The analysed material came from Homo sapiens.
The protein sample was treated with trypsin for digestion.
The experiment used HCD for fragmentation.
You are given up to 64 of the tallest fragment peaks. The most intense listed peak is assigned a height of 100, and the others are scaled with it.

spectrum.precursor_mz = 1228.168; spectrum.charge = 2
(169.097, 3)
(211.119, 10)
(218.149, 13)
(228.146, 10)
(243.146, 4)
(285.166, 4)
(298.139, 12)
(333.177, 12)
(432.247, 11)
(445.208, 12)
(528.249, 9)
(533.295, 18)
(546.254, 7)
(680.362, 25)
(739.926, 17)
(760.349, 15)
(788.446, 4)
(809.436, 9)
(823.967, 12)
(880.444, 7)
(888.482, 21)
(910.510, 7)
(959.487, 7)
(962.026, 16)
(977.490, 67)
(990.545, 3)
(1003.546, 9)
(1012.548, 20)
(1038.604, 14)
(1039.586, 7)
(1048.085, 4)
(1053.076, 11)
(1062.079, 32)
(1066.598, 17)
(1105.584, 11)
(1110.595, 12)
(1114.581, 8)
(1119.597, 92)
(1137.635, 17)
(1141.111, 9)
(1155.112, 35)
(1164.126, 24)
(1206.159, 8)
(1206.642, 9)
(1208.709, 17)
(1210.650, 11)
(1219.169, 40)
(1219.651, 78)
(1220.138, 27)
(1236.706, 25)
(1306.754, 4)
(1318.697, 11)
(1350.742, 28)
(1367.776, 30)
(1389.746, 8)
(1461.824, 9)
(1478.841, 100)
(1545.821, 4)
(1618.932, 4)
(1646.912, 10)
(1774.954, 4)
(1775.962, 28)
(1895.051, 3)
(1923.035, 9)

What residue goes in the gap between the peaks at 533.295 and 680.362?
For a gap of 147.067, the match is phenylalanine (F), with residue mass 147.068.

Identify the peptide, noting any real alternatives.
1. ARGPGLEKTGVAVNKPAEFTVDAK (almost certain)

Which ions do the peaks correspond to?
y2: 218.149
y3: 333.177
y4: 432.247
y5: 533.295
y6: 680.362
y8: 880.444
y9: 977.490
y10: 1105.584
y12: 1318.697
y13: 1389.746
y15: 1545.821
y17: 1774.954
y22(2+): 1114.581
b2: 228.146
b3: 285.166
b9: 910.510
b11: 1066.598
b12: 1137.635
b13: 1236.706
b14: 1350.742
b15: 1478.841
b15(2+): 739.926
b16(2+): 788.446
b17: 1646.912
b17(2+): 823.967
b18: 1775.962
b18(2+): 888.482
b19: 1923.035
b19(2+): 962.026
b20(2+): 1012.548
b21(2+): 1062.079
b22(2+): 1119.597
b23(2+): 1155.112
y9-H2O: 959.487
b2-NH3: 211.119
b15-NH3: 1461.824
b20-H2O(2+): 1003.546
b21-H2O(2+): 1053.076
b22-H2O(2+): 1110.595
a11: 1038.604
a13: 1208.709
a17: 1618.932
a19: 1895.051
precursor-H2O(2+): 1219.169
PA internal: 169.097
NK internal: 243.146
PAE internal: 298.139
PAEF internal: 445.208
PAEFT internal: 546.254

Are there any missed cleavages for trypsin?
The enzyme failed to cut after R2 and K8, giving a count of 2.

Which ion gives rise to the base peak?
The ion at m/z 1478.841 is b15, corresponding to the first 15 residues (ARGPGLEKTGVAVNK), charge 1+.

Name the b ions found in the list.
b2, b3, b9, b11, b12, b13, b14, b15, b16, b17, b18, b19, b20, b21, b22 and b23.